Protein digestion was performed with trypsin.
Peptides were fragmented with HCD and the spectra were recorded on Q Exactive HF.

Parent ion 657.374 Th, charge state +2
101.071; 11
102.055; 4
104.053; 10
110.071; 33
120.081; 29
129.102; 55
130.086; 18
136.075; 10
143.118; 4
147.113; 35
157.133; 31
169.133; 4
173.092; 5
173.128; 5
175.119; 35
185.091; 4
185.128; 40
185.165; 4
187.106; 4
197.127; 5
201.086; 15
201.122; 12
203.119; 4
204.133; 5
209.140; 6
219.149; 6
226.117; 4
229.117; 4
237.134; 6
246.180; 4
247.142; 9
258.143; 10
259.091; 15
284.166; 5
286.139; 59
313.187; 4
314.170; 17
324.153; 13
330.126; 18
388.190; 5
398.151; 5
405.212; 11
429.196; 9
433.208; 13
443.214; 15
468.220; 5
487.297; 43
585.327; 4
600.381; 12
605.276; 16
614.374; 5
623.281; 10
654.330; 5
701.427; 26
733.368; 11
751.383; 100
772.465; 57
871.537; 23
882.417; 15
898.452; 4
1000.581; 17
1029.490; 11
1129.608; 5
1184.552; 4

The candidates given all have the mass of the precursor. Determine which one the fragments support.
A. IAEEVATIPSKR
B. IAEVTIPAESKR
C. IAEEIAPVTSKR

Answer: A
Matched b and y fragment ions: 11 for A, 5 for B and 7 for C.

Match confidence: 99%
Labelled peaks:
mz,ion
102.055,immonium E
157.133,a2
175.119,y1
185.128,b2
313.187,internal-PSK
314.170,b3
429.196,internal-AEEV
443.214,b4
487.297,y4
600.381,y5
701.427,y6
772.465,y7
871.537,y8
1000.581,y9
1129.608,y10